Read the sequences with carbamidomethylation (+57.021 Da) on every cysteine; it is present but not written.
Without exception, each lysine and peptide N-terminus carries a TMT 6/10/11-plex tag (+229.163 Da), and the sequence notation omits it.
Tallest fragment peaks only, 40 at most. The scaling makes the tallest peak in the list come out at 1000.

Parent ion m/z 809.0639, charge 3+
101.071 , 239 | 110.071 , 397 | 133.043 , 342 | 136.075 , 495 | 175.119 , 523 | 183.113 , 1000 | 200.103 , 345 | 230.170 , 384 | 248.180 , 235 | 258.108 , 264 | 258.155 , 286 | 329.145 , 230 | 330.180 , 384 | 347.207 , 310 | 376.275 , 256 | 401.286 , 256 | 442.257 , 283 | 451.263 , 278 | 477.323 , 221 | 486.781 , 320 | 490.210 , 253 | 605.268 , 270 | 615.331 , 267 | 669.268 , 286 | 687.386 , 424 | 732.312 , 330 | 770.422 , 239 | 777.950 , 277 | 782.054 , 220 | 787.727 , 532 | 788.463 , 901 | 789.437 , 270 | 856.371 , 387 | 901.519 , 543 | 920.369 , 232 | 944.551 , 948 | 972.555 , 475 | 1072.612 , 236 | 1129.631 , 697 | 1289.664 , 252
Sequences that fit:
1. QITDTIAQEYINHSM[Oxidation]EMR, probability 65%
2. QITDTIAQEYINHSMEM[Oxidation]R, probability 25%
Protein: Polysaccharide biosynthesis tyrosine autokinase (E8L03_20185, A0ABX6NK86)
Species: Oceanidesulfovibrio marinus
Measured neutral mass: 2424.170 Da
Assignments under the best match: 101.071 is Imm-Q, 110.071 is Imm-H, 136.075 is Imm-Y, 175.119 is y1, 230.170 is whole tag, 329.145 is int. AQE, 605.268 is y5-CH4SO, 669.268 is y5, 687.386 is b4, 770.422 is b5-H2O, 787.727 is precursor-CH4SO+++, 856.371 is y7-CH4SO, 901.519 is b6, 920.369 is y7, 972.555 is b7

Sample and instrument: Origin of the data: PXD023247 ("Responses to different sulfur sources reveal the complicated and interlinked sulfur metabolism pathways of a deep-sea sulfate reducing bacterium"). Sampled organism(s): Oceanidesulfovibrio marinus. Experimental condition: run type: fraction series; strain: CS1; material: cells. The proteins had been digested by trypsin. Note that the data were acquired on Q Exactive Plus with HCD fragmentation.